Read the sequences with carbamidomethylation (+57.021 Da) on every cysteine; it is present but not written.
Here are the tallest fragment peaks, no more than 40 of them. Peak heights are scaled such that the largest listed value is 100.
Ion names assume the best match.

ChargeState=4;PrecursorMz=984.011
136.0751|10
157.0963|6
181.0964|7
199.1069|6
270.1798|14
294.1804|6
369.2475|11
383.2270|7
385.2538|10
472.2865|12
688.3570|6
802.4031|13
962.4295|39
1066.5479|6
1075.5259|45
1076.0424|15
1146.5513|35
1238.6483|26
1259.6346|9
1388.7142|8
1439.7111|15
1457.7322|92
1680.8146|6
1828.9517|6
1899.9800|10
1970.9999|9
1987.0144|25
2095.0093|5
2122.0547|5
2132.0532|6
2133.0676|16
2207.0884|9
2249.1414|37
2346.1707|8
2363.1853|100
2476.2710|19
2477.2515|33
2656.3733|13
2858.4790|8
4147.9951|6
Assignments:
* 385.2538 = y3 +PLR
* 472.2865 = y4 +S
* 688.3570 = y6 +TD
* 802.4031 = y7 +N
* 962.4295 = y8 +C
* 1146.5513 = y10 +AL
* 1259.6346 = y11 +I
* 1457.7322 = y13 +PT
* 157.0963 = b1 +[+43.0058]-L
* 270.1798 = b2 +L
* 369.2475 = b3 +V
* 1388.7142 = b12
* 1828.9517 = b16
* 1899.9800 = b17 +A
* 1987.0144 = b18 +S
* 2249.1414 = b20 +YV
* 2363.1853 = b21 +N
* 2476.2710 = b22 +L
* 1238.6483 = b22 2+
* 2858.4790 = b26
* 1439.7111 = y13-H2O
* 2132.0532 = b19-H2O
* 2133.0676 = b19-NH3
* 2346.1707 = b21-NH3
* 2656.3733 = b24-H2O
* 181.0964 = int PT-H2O
* 199.1069 = int PT
* 383.2270 = int PTIA
* 136.0751 = imm(Y)
Peptide call: [+43.0058]-LLVVTDPRADHQPLTEASYVNLPTIALCNTDSPLR 0.90
Modified residues: carbamylation on the N-terminus | Monoisotopic mass: 3932.0102 Da | Explained intensity: 80% | Bonds covered: 18 of 34 | Precursor neutral mass: 3932.015 Da | Residues the ladder does not order: V4-Q12, P13-E16, Y19-V20, P23-T24, T30-D31, P33-R35

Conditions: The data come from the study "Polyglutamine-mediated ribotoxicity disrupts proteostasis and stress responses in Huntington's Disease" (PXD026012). The study's record names Homo sapiens and Mus musculus. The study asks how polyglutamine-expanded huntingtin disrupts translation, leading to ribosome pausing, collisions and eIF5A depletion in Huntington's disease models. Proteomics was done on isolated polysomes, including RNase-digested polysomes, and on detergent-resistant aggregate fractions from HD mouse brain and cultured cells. Experimental condition: method: HCD, Orbitrap MS/MS peak list (MaxQuant). Peptides were produced with trypsin as the protease. Where isotope peaks gave a fragment's charge, it was converted to its singly charged m/z.